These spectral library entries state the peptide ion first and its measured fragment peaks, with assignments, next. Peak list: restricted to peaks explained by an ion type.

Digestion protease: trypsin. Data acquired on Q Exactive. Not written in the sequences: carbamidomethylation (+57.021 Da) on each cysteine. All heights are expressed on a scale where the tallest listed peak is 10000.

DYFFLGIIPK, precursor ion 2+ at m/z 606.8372
84.082;591 K-NH3 immonium
86.097;2216 L/I immonium
88.040;157 a1
101.108;198 K immonium
120.081;7705 F immonium
129.102;1132 y1-H2O
130.087;201 y1-NH3
136.076;2087 Y immonium
143.118;156 int LG-CO
147.113;1401 y1
171.113;190 int LG
226.155;993 y2-H2O
233.165;270 int FL-CO
244.166;6680 y2
251.103;10000 a2
261.160;224 int FL
267.149;936 int FF-CO
279.098;3496 b2
283.145;213 int YF-CO
284.197;959 int LGI
295.144;759 int FF
311.139;180 int YF
318.181;800 int FLG
357.250;1249 y3
426.166;1115 b3
431.265;904 int FLGI
465.250;514 int FFLG
527.356;1478 y5
640.440;1160 y6
787.510;1007 y7
934.574;548 y8
Reliability: 99%

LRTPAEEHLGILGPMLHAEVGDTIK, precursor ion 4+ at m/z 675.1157
253.165;977 b2-NH3
258.144;1178 y5-H2O^2+
260.197;854 y2
261.160;866 b5-H2O^2+
284.197;854 int LGI
361.245;3301 y3
399.207;730 b7^2+
467.740;4334 b8^2+
533.292;948 y5
552.795;1075 b10^2+
609.336;1109 b11^2+
632.364;835 y6
668.372;4021 b6
761.401;1706 y7
769.420;1693 a7
797.416;10000 b7
832.439;6328 y8
934.472;1669 b8
969.497;3865 y9
1082.582;887 y10
Reliability: 99%

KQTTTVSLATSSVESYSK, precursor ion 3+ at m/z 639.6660
136.076;6973 Y immonium
147.113;8755 y1
199.108;1787 y3^2+
234.145;6542 y2
240.134;9470 b2-NH3
257.161;1298 b2
298.140;5004 y5-H2O^2+
397.209;2152 y3
484.240;8105 y4
542.295;1649 b5-H2O
560.305;3868 b5
613.284;7175 y5
641.359;1033 b6-H2O
659.374;3603 b6
712.352;4498 y6
728.396;6913 b7-H2O
746.407;8897 b7
799.385;10000 y7
859.488;4477 b8
886.415;7786 y8
930.527;1278 b9
987.464;6906 y9
1040.488;1597 y10-H2O
1058.498;4477 y10
Reliability: 99%